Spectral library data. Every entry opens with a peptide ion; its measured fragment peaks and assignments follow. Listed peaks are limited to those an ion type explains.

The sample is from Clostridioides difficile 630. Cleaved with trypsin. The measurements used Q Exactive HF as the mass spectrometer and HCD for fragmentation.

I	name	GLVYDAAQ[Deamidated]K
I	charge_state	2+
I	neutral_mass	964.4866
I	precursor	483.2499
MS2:
129.10 (23) [y1-H2O]
130.09 (38) [y1-NH3]
136.08 (100) [imm. Y]
143.12 (89) [a2]
147.11 (28) [y1]
171.11 (34) [b2]
235.14 (65) [VY-CO internal]
258.11 (7) [DAA internal]
258.14 (20) [y2-H2O]
263.14 (18) [VY internal]
270.18 (5) [b3]
276.16 (23) [y2]
279.10 (6) [YD internal]
329.18 (6) [y3-H2O]
347.19 (12) [y3]
350.13 (13) [YDA internal]
378.17 (7) [VYD internal]
387.15 (5) [DAAQ[Deamidated] internal]
418.23 (27) [y4]
533.26 (29) [y5]
696.32 (61) [y6]
795.39 (35) [y7]
END
ID confidence: 99%

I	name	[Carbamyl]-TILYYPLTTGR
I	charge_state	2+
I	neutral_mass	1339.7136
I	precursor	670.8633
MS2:
136.08 (16) [imm. Y]
145.06 (5) [b1]
159.08 (1) [TG internal]
175.12 (5) [y1]
183.15 (4) [PL-CO internal]
187.14 (6) [LT-CO internal]
199.18 (2) [IL-CO internal]
211.15 (2) [PL internal]
215.14 (4) [LT internal]
227.18 (3) [IL internal]
232.14 (1) [y2]
240.13 (100) [b2-H2O]
249.16 (8) [LY-CO internal]
258.14 (35) [b2]
277.15 (6) [LY internal]
294.18 (1) [PLT-H2O internal]
312.19 (3) [PLT internal]
322.69 (4) [y6++]
333.19 (2) [y3]
343.24 (6) [a3]
371.23 (47) [b3]
413.24 (1) [PLTT internal]
417.21 (2) [y4-NH3]
434.24 (4) [y4]
534.29 (4) [b4]
547.32 (2) [y5]
626.36 (1) [y6-H2O]
627.34 (6) [y6-NH3]
644.37 (74) [y6]
789.42 (2) [y7-H2O]
790.41 (5) [y7-NH3]
807.44 (61) [y7]
970.50 (72) [y8]
1083.58 (21) [y9]
1196.67 (1) [y10]
END
ID confidence: 90%

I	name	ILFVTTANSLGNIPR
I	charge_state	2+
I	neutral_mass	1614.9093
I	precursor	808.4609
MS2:
120.08 (55) [imm. F]
175.12 (12) [y1]
199.18 (39) [a2]
200.14 (13) [NI-CO internal]
227.18 (67) [b2]
228.13 (11) [NI internal]
233.17 (6) [LF-CO internal]
261.16 (11) [LF internal]
272.17 (32) [y2]
374.25 (30) [b3]
556.32 (13) [y5]
669.40 (7) [y6]
756.43 (20) [y7]
870.49 (38) [y8]
941.52 (45) [y9]
1042.58 (42) [y10]
1143.61 (100) [y11]
1242.68 (25) [y12]
1389.76 (21) [y13]
END
ID confidence: 99%

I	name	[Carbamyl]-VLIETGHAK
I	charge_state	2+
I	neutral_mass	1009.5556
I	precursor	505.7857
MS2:
110.07 (15) [imm. H]
115.09 (100) [a1]
129.10 (22) [y1-H2O]
130.09 (8) [y1-NH3]
143.08 (73) [b1]
147.11 (11) [y1]
199.18 (23) [LI-CO internal]
209.10 (7) [HA internal]
218.15 (11) [y2]
227.18 (3) [LI internal]
243.14 (4) [IE internal]
256.17 (49) [b2]
266.13 (3) [GHA internal]
296.14 (8) [TGH internal]
355.21 (13) [y3]
367.17 (7) [TGHA internal]
369.25 (3) [b3]
378.21 (4) [y7++]
412.23 (17) [y4]
425.18 (10) [ETGH internal]
513.28 (42) [y5]
624.31 (29) [y6-H2O]
642.32 (65) [y6]
737.39 (8) [y7-H2O]
755.41 (69) [y7]
868.49 (39) [y8]
END
ID confidence: 85%